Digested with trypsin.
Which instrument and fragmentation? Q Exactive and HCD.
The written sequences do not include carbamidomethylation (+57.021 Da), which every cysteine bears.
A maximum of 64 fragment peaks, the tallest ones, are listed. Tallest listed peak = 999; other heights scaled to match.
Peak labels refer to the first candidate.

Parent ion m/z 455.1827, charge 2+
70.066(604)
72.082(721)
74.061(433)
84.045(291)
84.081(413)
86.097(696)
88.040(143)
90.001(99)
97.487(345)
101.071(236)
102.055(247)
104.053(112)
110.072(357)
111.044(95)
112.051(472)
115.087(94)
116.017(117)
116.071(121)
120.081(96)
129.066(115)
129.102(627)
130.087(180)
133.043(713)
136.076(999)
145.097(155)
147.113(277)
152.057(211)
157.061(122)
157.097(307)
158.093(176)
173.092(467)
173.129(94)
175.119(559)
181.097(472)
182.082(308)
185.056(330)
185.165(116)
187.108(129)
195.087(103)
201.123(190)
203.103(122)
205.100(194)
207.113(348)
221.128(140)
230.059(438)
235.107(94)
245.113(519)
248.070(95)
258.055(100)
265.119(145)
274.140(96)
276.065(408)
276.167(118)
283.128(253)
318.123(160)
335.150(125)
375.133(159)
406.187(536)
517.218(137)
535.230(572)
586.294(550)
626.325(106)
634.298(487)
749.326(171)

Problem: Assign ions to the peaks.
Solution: y1+ = 175.119, y2+ = 335.150, y3+ = 406.187, y4+ = 535.230, y5+ = 634.298, y6+ = 749.326, b2+ = 276.065, b3+ = 375.133, y1-NH3+ = 158.093, y2-NH3+ = 318.123, y4-H2O+ = 517.218, b2-H2O+ = 258.055, a1+ = 133.043, a2+ = 248.070, imm(V) = 72.082, imm(E-H2O) = 84.045, imm(D) = 88.040, imm(E) = 102.055

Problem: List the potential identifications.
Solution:
* CDVEACR (99%)